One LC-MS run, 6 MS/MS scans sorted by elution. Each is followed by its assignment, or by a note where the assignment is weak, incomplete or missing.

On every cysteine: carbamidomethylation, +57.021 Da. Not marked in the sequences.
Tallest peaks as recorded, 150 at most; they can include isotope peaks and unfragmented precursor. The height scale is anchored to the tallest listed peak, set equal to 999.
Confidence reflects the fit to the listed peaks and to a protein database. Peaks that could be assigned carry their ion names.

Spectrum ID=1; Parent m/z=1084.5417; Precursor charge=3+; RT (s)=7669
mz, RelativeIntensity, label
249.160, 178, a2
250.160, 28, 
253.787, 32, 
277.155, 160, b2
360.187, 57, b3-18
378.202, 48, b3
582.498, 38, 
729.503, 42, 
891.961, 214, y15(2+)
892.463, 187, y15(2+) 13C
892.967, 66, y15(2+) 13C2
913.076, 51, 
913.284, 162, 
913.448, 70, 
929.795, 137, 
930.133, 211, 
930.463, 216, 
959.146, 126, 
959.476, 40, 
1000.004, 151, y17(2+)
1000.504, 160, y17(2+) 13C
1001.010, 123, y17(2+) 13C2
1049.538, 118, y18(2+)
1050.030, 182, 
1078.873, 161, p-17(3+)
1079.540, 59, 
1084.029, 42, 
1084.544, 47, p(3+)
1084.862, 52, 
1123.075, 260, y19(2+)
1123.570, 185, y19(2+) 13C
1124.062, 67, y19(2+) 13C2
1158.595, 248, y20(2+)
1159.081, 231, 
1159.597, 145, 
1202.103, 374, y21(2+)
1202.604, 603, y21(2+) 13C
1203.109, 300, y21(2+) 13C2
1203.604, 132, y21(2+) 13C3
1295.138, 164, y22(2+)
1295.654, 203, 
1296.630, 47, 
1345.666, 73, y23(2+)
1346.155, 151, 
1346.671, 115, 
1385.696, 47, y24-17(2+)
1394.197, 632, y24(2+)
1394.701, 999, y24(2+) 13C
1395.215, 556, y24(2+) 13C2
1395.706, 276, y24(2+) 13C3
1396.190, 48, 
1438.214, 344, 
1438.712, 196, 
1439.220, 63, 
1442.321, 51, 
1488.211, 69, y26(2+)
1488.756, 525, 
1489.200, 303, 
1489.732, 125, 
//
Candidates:
* IYTSPTWSAFVTDSSWSARKSQLVYQSR 0.90

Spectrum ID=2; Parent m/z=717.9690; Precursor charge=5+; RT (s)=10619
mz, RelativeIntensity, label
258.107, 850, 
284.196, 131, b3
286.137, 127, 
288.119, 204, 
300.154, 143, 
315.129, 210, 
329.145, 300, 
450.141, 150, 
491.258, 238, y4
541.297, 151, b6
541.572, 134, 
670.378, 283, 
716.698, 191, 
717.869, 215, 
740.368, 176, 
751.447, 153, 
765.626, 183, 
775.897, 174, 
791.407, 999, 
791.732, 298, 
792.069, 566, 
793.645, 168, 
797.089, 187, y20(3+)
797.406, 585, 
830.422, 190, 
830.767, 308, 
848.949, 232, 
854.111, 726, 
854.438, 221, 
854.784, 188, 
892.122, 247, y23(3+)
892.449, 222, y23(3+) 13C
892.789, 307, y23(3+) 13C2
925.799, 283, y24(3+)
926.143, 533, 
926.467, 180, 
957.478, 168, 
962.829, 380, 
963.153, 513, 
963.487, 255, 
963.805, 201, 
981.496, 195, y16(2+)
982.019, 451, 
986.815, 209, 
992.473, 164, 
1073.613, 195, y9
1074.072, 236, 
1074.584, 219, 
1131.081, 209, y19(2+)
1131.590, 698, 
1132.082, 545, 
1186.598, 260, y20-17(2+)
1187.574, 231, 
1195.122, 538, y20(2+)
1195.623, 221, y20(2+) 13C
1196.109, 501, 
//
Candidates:
* GLIDAAAAQTDAVQDALEHLEDHQDKLLLWSAK 0.90

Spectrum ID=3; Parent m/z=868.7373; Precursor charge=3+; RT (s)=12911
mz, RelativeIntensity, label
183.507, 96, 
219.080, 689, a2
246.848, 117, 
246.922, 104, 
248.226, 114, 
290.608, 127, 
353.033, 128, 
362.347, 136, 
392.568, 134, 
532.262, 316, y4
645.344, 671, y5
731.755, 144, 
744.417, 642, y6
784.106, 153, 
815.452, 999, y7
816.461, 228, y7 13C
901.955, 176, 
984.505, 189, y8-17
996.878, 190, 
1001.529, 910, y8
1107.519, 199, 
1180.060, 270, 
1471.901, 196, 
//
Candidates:
* DMSGTM[+15.9949]GFNEFKELWAVLNGWR 0.40
* DM[+15.9949]SGTMGFNEFKELWAVLNGWR 0.20
Localization is not certain.

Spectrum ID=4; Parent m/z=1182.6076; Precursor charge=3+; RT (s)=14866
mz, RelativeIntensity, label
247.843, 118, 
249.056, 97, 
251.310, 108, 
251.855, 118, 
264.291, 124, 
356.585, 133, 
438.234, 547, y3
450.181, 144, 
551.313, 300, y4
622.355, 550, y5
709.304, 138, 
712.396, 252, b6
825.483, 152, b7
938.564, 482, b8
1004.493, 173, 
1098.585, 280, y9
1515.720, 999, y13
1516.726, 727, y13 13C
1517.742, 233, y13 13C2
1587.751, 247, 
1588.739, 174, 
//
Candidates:
* KQQVLDLLTSYLDELSIAGECAAEYLALYQK 0.90

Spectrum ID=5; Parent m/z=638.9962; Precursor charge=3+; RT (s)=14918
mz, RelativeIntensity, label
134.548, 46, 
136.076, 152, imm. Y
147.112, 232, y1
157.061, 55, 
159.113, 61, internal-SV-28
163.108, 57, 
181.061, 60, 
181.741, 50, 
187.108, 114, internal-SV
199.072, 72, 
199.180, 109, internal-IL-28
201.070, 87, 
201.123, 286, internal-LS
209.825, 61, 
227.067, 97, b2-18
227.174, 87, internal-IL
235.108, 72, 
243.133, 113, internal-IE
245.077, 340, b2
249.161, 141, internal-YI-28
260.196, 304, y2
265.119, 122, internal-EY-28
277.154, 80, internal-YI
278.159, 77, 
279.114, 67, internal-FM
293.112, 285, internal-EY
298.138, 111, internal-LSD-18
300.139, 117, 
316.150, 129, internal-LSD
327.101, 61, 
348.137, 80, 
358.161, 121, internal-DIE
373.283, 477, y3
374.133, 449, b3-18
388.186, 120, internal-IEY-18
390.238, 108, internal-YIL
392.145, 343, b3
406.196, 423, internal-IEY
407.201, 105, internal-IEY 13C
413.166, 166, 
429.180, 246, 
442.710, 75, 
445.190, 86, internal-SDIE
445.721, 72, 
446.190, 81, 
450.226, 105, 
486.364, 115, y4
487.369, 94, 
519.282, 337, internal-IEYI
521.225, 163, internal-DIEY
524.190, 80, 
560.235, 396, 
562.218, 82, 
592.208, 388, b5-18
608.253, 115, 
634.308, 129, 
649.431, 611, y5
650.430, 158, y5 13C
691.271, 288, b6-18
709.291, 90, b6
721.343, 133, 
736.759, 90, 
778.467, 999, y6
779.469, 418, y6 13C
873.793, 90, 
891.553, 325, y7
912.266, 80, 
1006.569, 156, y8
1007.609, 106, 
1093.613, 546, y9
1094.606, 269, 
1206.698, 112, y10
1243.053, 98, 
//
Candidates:
* EDFMSVLSDIEYILIK 0.99

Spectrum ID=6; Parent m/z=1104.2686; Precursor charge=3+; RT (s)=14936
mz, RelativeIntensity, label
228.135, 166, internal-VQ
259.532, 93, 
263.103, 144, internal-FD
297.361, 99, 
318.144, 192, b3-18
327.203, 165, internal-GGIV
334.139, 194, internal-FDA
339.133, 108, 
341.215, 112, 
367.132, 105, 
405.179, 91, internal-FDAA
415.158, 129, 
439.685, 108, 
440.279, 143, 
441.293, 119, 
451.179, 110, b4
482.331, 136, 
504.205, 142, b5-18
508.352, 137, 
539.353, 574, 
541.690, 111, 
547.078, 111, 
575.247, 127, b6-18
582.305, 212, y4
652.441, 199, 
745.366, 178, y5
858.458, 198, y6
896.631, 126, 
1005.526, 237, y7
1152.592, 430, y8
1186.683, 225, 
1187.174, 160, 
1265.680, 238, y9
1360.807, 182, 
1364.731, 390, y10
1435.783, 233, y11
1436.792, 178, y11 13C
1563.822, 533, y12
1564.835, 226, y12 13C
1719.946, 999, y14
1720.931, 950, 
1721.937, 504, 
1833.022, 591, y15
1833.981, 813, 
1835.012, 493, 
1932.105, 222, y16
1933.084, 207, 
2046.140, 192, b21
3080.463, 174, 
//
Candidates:
* STFDAASFIGGIVLVLGVQAVIFFLYKFCK 0.90

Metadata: The sample comes from Homo sapiens. Exosomes isolated from cell line culture supernatants, efficiently solubilized and digested; LC-MS/MS on a Q Exactive. The sample: strain: SKOV3; material: exosomes from cell culture; health: epithelial ovarian cancer; method: Q Exactive LC-MS/MS. Peptides were produced with trypsin as the protease. Fragmentation = HCD.